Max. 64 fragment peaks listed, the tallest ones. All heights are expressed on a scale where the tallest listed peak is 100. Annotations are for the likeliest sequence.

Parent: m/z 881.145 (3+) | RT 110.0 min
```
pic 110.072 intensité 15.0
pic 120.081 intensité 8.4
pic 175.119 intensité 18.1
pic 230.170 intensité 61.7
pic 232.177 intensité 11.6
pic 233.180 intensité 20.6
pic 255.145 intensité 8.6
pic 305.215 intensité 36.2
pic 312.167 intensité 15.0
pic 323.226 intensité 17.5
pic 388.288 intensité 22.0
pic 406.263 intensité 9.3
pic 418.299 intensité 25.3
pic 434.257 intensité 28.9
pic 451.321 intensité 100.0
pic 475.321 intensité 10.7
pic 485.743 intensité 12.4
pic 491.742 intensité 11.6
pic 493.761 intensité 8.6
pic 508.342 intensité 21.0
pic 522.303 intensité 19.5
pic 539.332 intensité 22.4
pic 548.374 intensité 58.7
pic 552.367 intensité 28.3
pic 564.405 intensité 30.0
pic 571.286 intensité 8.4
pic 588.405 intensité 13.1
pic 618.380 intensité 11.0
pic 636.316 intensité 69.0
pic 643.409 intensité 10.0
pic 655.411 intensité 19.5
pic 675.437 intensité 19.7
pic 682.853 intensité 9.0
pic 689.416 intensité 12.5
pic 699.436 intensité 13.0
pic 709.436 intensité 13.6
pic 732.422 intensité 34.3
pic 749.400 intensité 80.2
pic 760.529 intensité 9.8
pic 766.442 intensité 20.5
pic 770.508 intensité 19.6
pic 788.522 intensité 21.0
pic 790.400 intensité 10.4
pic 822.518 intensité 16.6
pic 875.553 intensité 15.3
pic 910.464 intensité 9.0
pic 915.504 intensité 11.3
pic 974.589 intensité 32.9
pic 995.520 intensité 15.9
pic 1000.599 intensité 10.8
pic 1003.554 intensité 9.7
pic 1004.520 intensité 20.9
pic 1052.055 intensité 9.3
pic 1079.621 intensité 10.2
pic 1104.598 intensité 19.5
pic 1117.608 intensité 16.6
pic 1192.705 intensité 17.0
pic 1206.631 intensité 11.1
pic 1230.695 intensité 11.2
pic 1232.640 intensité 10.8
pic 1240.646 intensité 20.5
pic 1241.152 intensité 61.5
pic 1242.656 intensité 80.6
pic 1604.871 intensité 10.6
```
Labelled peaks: {"y1 +R": 175.119, "y5": 539.332, "y7 +GI": 709.436, "y8 +I": 822.518, "y10 +QE": 1079.621, "y11 +L": 1192.705, "y13^2+ +RD": 732.422, "y20^2+": 1104.598, "b1 +[TMTpro]-E": 434.257, "b3 +AL": 618.380, "b4 +A": 689.416, "b13^2+": 910.464, "b15^2+ +IG": 995.520, "b16^2+ +I": 1052.055, "y2-17": 255.145, "y3-17": 312.167, "y5-17": 522.303, "a1": 406.263, "whole tag": 305.215}
Best match: [TMTpro]-EALALC[Carbamidomethyl]TDRDLQEIGIPLGPR
Confidence: 0.90
Modified residues: a TMTpro tag on the N-terminus and carbamidomethylation on C6; Chemical formula: C108[13C]7H194N30[15N]2O36S; Theoretical neutral mass: 2640.4230 Da; Matched intensity: 23%; From protein: Triacylglycerol hydrolase DDHD2 (DDHD2, O94830); Organism: Homo sapiens; Order not fixed by the main ion series: A2-L3, L5-D8, R9-D10, Q12-E13, P17-P20
Probably co-isolated: [TMTpro]-LGLSIPDLTPK[TMTpro] (2+, m/z 881.55): y1 451.321, b2 475.321, y2 548.374, b3 588.405, b4 675.437, b5 788.522, y6 974.589, b7 1000.599

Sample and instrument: Cells lysed in strong lysis buffer, trypsin digestion, TMT labelling, glycopeptide enrichment with phenylboronic acid beads (glyco proteome), off-line pre-fractionation, nano-LC-MS/MS on Orbitrap (Q Exactive Plus / Exploris 480). Experimental condition: organism: Homo sapiens; influenza A virus; strain: A549; material: cells; fraction: F14. The sample was digested using trypsin. Precursors were fragmented using HCD.